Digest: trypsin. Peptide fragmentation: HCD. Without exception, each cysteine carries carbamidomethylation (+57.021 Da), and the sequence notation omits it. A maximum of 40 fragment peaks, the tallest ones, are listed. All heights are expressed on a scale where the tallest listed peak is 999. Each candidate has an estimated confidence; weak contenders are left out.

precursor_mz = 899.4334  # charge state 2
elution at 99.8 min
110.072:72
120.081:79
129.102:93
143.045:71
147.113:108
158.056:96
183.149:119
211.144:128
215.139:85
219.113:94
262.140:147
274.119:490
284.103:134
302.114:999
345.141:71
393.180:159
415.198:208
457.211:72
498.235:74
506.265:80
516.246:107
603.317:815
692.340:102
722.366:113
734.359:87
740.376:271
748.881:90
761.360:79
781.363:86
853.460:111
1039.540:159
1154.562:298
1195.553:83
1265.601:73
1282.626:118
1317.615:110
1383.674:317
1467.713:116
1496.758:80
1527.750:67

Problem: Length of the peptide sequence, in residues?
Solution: Its length is 14 residues.

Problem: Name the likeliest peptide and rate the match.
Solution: DWLTQDWLHPLMDK [99%]

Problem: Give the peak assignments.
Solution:
110.07 imm. H
129.10 y1-H2O
147.11 y1
183.15 int PL-CO
211.14 int PL
215.14 int LT
262.14 y2
274.12 a2
284.10 b2-H2O
302.11 b2
345.14 int TQD
393.18 y3
415.20 b3
457.21 int PLMD
498.24 b4-H2O
506.27 y4
516.25 b4
603.32 y5
692.34 y11^2+
722.37 y6-H2O
740.38 y6
748.88 y12^2+
853.46 y7
1039.54 y8
1154.56 y9
1195.55 b9
1265.60 y10-NH3
1282.63 y10
1383.67 y11
1496.76 y12

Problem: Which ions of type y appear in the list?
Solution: y1, y2, y3, y4, y5, y6, y7, y8, y9, y10, y11 and y12.

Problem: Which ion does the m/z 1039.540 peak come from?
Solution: m/z 1039.540: y8, the last 8 residues (WLHPLMDK), charge 1+.

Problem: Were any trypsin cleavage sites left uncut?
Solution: None were missed.